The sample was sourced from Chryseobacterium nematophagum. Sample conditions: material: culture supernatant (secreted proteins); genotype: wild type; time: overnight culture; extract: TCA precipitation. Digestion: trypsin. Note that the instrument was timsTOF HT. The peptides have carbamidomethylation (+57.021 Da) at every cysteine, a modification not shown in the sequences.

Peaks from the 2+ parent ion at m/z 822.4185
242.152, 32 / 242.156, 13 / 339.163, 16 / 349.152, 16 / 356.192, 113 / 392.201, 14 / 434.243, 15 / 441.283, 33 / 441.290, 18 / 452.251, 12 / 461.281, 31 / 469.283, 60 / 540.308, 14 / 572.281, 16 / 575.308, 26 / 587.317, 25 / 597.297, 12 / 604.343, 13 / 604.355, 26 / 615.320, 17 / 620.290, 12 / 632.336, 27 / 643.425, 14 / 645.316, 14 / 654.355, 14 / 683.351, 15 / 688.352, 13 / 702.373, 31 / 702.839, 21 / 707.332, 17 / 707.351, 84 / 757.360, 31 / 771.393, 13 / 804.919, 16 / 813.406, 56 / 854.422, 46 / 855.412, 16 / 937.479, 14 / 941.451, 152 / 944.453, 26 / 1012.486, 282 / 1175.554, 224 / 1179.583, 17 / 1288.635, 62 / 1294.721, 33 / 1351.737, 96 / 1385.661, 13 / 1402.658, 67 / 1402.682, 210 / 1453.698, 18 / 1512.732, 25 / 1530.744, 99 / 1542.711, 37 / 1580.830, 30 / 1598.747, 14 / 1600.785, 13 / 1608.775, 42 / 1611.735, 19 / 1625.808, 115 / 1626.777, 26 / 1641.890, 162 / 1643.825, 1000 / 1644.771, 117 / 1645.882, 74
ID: IQNLYASFMDTGKR
Confidence in the match: 99%
PTMs: none
Theoretical neutral mass: 1642.8137 Da
Error: +5.3 ppm
Matched intensity: 67%
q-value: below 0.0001
Precursor neutral mass: 1642.822 Da
Peak labels: 242.152 b2+; 339.163 b3-NH3+; 356.192 b3+; 441.283 a4+; 452.251 b4-NH3+; 461.281 y4+; 469.283 b4+; 604.343 a5+; 615.320 b5-NH3+; 632.336 b5+; 707.351 y6+; 757.360 y13-NH3++; 813.406 precursor-H2O++; 854.422 y7+; 937.479 b8+; 941.451 y8+; 1012.486 y9+; 1175.554 y10+; 1288.635 y11+; 1385.661 y12-NH3+; 1402.682 y12+; 1512.732 y13-H2O+; 1530.744 y13+; 1643.825 precursor+